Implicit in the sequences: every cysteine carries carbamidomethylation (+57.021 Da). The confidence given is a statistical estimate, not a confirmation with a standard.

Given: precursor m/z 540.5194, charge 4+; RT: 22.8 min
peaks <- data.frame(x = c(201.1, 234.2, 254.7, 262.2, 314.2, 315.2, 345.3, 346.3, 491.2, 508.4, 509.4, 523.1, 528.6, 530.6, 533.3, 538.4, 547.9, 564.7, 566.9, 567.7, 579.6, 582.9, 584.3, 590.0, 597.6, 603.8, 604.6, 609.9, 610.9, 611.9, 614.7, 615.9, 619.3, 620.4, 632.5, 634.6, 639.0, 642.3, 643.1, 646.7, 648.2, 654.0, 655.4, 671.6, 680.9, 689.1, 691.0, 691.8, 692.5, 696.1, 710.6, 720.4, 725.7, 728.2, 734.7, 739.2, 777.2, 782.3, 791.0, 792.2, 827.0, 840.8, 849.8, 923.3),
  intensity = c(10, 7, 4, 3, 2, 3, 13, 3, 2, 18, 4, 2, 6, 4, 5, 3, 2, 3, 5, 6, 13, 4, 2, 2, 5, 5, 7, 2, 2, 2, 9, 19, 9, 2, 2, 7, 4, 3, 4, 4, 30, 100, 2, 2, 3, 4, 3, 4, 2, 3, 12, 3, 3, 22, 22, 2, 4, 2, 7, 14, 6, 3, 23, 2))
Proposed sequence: SINFDKCTERSEIAYGLR, probability 99%
Molecular formula: C92H147N27O31S
Calculated monoisotopic mass: 2158.0477 Da
Bond coverage: 11 of 17
Precursor neutral mass: 2158.048 Da
Explained peaks:
201.1  b2
315.2  b3
345.3  y3
508.4  y4
509.4  y4 isotope
579.6  y5
597.6  y10++
615.9  y15+++
648.2  y11++
654.0  y16+++
692.5  y6
728.2  y12++
734.7  b12++
791.0  b13++
792.2  y13++
849.8  y14++

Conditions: Sample: Caenorhabditis elegans. Sample details: strain: N2; genotype: wild type; material: whole worms; time: young adult; extract: amyloid enrichment (water-recovered, NaCl-precipitated insoluble fraction). Peptides were produced with trypsin as the protease. Tandem mass spectra were obtained on Orbitrap Fusion Lumos by means of HCD fragmentation. Expect fragment mass errors of up to 0.5 m/z.